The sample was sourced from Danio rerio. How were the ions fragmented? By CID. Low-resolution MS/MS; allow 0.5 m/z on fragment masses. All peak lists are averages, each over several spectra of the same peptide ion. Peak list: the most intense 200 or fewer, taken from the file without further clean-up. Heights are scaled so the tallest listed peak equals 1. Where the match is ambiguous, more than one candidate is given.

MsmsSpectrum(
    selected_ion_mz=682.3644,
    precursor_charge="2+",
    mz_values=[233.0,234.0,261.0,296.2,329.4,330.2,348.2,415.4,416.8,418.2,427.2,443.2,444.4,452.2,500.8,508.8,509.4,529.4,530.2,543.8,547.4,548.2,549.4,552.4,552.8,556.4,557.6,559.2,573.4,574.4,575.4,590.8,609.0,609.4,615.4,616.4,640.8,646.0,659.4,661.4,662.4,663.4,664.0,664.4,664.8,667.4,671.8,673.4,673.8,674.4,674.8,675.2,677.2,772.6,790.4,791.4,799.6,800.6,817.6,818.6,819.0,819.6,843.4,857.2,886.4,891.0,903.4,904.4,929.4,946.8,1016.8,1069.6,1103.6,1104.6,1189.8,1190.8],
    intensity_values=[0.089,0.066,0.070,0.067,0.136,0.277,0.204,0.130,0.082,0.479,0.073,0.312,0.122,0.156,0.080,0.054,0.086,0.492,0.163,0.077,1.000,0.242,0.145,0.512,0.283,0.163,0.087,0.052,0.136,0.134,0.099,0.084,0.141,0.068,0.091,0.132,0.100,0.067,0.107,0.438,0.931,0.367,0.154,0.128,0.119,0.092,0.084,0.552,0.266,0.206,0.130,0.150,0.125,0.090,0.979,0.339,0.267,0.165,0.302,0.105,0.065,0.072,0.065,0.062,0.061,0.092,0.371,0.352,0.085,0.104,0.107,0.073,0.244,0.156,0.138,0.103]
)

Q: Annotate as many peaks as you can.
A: y4 = 418.2 | y5 = 547.4 | y6 = 662.4 | y7 = 790.4 | y8 = 903.4 | y9 = 1016.8 | y9++ = 508.8 | y10 = 1103.6 | y10++ = 552.4 | y11++ = 609.0 | b2 = 261.0 | b3 = 348.2 | b7 = 817.6 | b11 = 1189.8 | y8-NH3 = 886.4 | b3-H2O = 330.2 | b4-H2O = 443.2 | b5-H2O = 556.4 | b7-H2O = 799.6 | a2 = 233.0 | precursor-H2O++ = 673.4 | b4-H2O iso1 = 444.4 | y6 iso1 = 663.4 | y7 iso1 = 791.4 | b7-H2O iso1 = 800.6 | b7 iso1 = 818.6 | y10 iso1 = 1104.6 | b11 iso1 = 1190.8

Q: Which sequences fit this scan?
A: FLSLLKDEGADR (0.99)

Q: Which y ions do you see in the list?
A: y4, y5, y6, y7, y8, y9, y10 and y11.

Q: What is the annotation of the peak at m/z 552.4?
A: m/z 552.4 is assigned as y10++, that is, the last 10 residues (SLLKDEGADR), charge 2+.

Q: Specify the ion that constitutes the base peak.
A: The signal at m/z 547.4 corresponds to y5, namely the last 5 residues (EGADR), charge 1+.

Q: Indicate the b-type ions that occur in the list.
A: b2, b3, b7 and b11.